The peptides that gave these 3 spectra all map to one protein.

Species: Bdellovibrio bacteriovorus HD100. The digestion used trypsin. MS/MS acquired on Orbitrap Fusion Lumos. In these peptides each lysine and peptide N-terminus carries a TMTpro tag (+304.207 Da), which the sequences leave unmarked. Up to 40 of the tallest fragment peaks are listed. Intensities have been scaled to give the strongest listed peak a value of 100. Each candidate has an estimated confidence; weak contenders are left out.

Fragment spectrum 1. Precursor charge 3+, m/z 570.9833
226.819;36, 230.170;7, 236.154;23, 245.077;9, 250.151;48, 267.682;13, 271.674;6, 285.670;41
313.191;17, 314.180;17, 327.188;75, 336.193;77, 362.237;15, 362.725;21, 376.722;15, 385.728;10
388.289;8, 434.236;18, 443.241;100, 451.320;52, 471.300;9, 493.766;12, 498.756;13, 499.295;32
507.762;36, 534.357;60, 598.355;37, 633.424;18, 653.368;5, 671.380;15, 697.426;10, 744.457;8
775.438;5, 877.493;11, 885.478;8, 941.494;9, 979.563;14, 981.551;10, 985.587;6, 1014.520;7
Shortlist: {"GHATVDEVM(+15.99)K": 0.99}
Matched peaks: y1 at 451.320, y2 at 598.355, y3 at 697.426, y5 at 941.494, b1 at 362.237, b2 at 499.295, b2++ at 250.151, b3++ at 285.670, b4 at 671.380, b4++ at 336.193, b5++ at 385.728, b6 at 885.478, b6++ at 443.241, b7 at 1014.520, b7++ at 507.762, y2-CH4SO at 534.357, y3-CH4SO at 633.424, y5-CH4SO at 877.493, b4-H2O at 653.368, b4-H2O++ at 327.188, b5-H2O++ at 376.722, b6-H2O++ at 434.236, b7-H2O++ at 498.756, a2 at 471.300, internal-DE at 245.077

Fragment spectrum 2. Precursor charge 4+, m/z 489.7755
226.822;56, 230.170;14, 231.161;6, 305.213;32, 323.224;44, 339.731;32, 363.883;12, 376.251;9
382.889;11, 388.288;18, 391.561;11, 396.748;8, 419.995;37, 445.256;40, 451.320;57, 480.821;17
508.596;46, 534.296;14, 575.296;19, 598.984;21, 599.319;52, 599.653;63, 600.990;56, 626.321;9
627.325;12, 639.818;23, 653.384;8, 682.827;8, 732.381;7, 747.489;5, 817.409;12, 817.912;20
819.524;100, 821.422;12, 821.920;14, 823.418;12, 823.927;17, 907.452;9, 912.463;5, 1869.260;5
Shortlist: {"RIEADMEEARK": 0.98}
Matched peaks: y1 at 451.320, y3++ at 339.731, y3+++ at 226.822, y6++ at 534.296, y8++ at 627.325, b1++ at 231.161, b5++ at 445.256, b7++ at 575.296, b8++ at 639.818, cleaved tag at 305.213

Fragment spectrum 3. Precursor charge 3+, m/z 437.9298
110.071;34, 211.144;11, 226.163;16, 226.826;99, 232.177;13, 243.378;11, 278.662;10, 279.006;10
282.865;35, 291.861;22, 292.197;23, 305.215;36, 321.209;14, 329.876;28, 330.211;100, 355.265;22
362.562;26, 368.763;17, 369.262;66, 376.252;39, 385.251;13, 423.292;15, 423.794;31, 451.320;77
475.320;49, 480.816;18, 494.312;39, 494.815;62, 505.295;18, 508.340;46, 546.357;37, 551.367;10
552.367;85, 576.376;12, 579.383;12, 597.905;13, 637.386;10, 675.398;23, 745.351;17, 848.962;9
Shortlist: {"AVAEEGK": 0.98}
Matched peaks: y1 at 451.320, y1++ at 226.163, y2 at 508.340, y3 at 637.386, b1 at 376.252, b2 at 475.320, b3 at 546.357, b4 at 675.398, cleaved tag at 305.215

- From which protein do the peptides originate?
  Disulfide interchange protein (Bd0789, Q6MPQ8).

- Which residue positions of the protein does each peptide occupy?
  AVAEEGK (67-73), GHATVDEVMK (117-126), RIEADMEEARK (213-223).

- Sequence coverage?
  The sequence coverage is 28 of 260 residues, equal to 11%.